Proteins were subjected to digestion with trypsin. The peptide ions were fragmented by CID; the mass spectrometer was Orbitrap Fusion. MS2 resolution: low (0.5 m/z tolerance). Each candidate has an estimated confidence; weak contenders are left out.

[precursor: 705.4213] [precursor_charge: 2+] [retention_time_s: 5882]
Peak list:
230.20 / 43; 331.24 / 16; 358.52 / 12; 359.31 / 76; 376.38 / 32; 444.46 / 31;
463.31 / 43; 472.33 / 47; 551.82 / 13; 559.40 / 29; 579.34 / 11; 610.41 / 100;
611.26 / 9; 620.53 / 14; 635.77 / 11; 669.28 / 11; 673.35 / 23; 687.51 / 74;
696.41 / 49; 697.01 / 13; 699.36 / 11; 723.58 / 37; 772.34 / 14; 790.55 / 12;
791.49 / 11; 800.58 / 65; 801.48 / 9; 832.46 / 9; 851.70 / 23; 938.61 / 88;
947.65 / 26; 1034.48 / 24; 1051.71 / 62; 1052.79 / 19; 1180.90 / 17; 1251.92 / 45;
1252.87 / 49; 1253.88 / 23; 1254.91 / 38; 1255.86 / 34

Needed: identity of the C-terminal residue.
It is lysine (K).

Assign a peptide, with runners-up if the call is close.
[TMT6plex]-EISQIFSK[TMT6plex]
Probability: 0.99

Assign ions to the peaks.
331.24 a1+
359.31 b1+
376.38 y1+
444.46 a2+
463.31 y2+
472.33 b2+
559.40 b3+
610.41 y3+
611.26 y3+ isotope
687.51 b4+
696.41 prec-H2O++
723.58 y4+
800.58 b5+
801.48 b5+ isotope
851.70 y5+
938.61 y6+
947.65 b6+
1051.71 y7+
1052.79 y7+ isotope

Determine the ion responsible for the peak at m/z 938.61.
m/z 938.61: y6+, the last 6 residues (SQIFSK), charge 1+.

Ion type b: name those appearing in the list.
b1, b2, b3, b4, b5 and b6.